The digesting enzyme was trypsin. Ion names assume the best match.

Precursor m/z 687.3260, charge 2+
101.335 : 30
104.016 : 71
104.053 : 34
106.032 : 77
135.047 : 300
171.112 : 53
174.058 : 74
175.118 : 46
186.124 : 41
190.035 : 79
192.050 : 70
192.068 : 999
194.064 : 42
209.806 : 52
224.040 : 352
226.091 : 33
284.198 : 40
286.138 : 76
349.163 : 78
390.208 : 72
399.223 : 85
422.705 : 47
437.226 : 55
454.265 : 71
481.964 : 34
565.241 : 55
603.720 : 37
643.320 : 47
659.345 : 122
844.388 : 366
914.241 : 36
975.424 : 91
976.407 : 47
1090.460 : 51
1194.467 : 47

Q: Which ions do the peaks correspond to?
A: {"y1": 175.118, "y3": 390.208, "y7": 844.388, "y7++": 422.705, "y8": 975.424, "y9": 1090.460, "b2": 171.112, "b3": 284.198, "b4": 399.223, "int. GLD": 286.138, "imm(M)": 104.053}

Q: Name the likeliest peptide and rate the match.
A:
* LGLDMPNQDQSR (0.99)

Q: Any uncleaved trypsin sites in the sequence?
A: None present.

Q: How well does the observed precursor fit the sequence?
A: Theoretical m/z 687.3275; mass error -2.2 ppm.

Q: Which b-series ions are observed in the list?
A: b2, b3 and b4.